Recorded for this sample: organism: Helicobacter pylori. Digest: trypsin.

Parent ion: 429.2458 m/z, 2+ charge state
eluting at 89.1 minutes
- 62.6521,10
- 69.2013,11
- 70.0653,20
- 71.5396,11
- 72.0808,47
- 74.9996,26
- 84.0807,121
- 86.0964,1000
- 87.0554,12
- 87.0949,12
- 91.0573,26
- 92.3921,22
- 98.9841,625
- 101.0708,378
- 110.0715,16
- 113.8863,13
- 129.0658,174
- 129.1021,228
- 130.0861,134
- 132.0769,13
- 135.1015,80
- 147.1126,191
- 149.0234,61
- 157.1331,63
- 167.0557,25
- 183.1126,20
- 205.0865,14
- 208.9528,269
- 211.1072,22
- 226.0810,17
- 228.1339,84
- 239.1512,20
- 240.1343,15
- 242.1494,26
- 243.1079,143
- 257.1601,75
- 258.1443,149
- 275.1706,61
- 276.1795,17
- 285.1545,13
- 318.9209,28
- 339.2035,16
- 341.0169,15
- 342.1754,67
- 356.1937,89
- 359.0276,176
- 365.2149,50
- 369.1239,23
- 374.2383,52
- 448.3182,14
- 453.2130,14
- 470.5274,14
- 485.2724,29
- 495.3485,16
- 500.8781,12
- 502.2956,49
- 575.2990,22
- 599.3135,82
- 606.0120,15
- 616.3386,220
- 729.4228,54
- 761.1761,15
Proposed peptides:
1) QNLQINK | 0.90
Calculated mass: 856.4767 Da
Mass error: +0.4 ppm
Explained intensity: 50%
Neutral mass: 856.477 Da
Residues the ladder does not order: I5-N6
Assigned peaks: 84.0807 immonium K-NH3 | 86.0964 immonium L/I | 87.0554 immonium N | 101.0708 a1 | 129.1021 y1-H2O | 130.0861 y1-NH3 | 147.1126 y1 | 226.0810 b2-NH3 | 228.1339 internal NL | 242.1494 internal LQ | 243.1079 b2 | 356.1937 b3 | 365.2149 y6^2 | 374.2383 y3 | 485.2724 y4-NH3 | 502.2956 y4 | 729.4228 y6